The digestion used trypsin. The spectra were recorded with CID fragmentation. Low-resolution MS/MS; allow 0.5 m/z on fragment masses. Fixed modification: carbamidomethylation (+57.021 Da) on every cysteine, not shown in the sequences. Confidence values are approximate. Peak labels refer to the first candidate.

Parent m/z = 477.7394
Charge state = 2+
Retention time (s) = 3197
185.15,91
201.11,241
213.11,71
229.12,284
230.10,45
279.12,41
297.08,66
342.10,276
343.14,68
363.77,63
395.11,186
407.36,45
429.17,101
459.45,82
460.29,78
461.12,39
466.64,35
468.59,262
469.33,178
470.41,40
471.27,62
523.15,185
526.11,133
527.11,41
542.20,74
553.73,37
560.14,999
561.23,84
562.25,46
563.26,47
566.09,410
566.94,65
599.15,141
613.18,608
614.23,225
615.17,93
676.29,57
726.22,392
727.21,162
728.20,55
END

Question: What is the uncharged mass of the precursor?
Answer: 953.464 Da, obtained as 2 × (m/z − 1.00728).

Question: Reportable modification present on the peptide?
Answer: No.

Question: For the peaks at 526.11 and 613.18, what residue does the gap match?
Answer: A difference of 87.07 is observed; it matches serine (S), residue mass 87.03.

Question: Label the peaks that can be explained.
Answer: 560.14 = b5, 613.18 = y5, 726.22 = y6, 229.12 = b2, 342.10 = b3, 468.59 = parent-H2O^2+, 201.11 = a2, 614.23 = y5 iso1, 395.11 = y3, 727.21 = y6 iso1, 526.11 = y4, 429.17 = b4, 561.23 = b5 iso1, 542.20 = b5-H2O, 363.77 = y6^2+, 527.11 = y4 iso1

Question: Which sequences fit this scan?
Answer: DLLSMYGR
Reliability: 98%

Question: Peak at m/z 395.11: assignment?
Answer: m/z 395.11 is labelled y3, which refers to the last 3 residues (YGR), charge 1+.

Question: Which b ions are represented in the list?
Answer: b2, b3, b4 and b5.

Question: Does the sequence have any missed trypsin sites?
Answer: Zero.

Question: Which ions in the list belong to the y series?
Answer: y3, y4, y5 and y6.